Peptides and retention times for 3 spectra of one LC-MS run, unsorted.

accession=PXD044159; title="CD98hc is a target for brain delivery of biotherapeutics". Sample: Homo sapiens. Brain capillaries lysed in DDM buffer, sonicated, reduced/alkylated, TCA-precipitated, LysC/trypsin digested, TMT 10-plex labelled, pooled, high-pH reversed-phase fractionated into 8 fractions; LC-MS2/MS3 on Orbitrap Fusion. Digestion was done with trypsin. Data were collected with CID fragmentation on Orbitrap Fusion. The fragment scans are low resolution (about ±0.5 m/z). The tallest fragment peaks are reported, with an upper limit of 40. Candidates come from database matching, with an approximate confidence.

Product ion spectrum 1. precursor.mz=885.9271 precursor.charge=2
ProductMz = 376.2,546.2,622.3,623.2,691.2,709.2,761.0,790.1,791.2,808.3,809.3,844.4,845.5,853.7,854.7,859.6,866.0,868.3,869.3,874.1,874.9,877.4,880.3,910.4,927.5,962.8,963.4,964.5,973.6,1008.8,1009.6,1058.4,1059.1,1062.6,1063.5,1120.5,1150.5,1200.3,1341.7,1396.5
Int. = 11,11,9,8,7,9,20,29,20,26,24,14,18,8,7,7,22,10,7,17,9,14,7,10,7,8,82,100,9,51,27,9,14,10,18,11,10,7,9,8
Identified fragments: 376.2 (y1+ +K[+229.1629]), 622.3 (y3+ +DM), 963.4 (y6+ +PML), 1062.6 (y7+ +V), 546.2 (b5+), 709.2 (b6+ +Y), 808.3 (b7+ +V), 691.2 (b6-H2O+)
First choice: DESVDYVPMLDMK[+229.1629] (very strong, 99%)
tR = 148.7 min

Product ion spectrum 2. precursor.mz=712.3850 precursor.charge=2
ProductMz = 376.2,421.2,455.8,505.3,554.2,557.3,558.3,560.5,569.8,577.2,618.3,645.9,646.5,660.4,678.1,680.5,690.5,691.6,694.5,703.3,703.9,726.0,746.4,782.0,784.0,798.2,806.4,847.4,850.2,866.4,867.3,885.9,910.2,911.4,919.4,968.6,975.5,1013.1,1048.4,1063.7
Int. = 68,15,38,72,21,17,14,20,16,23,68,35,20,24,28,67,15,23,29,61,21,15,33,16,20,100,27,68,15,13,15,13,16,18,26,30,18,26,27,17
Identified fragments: 376.2 (y1+ +K[+229.1629]), 505.3 (y2+ +E), 618.3 (y3+ +L), 746.4 (y4+ +Q), 847.4 (y5+ +T), 975.5 (y6+ +Q), 569.8 (y7++ +Y), 577.2 (b5+), 806.4 (b7+ +TQ), 919.4 (b8+ +L), 1048.4 (b9+ +E), 421.2 (a4+), 703.3 (precursor-H2O++)
First choice: LGDYQTQLEK[+229.1629] (very strong, 99%)
tR = 55.3 min

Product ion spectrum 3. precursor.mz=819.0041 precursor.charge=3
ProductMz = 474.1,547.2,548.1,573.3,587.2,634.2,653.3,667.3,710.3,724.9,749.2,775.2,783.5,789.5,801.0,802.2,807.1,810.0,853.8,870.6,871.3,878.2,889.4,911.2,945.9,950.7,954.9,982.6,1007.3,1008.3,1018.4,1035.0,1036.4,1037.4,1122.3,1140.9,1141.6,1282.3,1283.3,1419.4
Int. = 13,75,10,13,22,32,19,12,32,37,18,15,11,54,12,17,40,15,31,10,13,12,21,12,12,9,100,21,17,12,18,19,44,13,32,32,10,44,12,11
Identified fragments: 547.2 (y4+), 749.2 (y6+ +SD), 878.2 (y7+ +E), 1007.3 (y8+ +E), 1122.3 (y9+ +D), 1282.3 (y10+ +C[+57.0215]), 1419.4 (y11+ +H), 710.3 (y11++), 474.1 (y11+++), 911.2 (y15++), 634.2 (b3+ +[+229.1629]-MC[+57.0215]I), 802.2 (b5+ +PA), 889.4 (b6+ +S), 1036.4 (b7+ +F), 587.2 (b8++ +H), 667.3 (b9++ +C[+57.0215]), 724.9 (b10++ +D), 789.5 (b11++ +E), 853.8 (b12++ +E), 954.9 (b14++ +SD), 1035.0 (b15++ +C[+57.0215]), 1140.9 (b17++ +PD), 871.3 (b6-H2O+), 1018.4 (b7-H2O+), 945.9 (b14-H2O++), 775.2 (y12-NH3++ or y12-H2O++), 548.1 (y4+ iso1), 1008.3 (y8+ iso1), 1037.4 (b7+ iso1), 1283.3 (y10+ iso1)
First choice: [+229.1629]-MC[+57.0215]IPASFHC[+57.0215]DEESDC[+57.0215]PDR (very strong, 99%)
tR = 79.3 min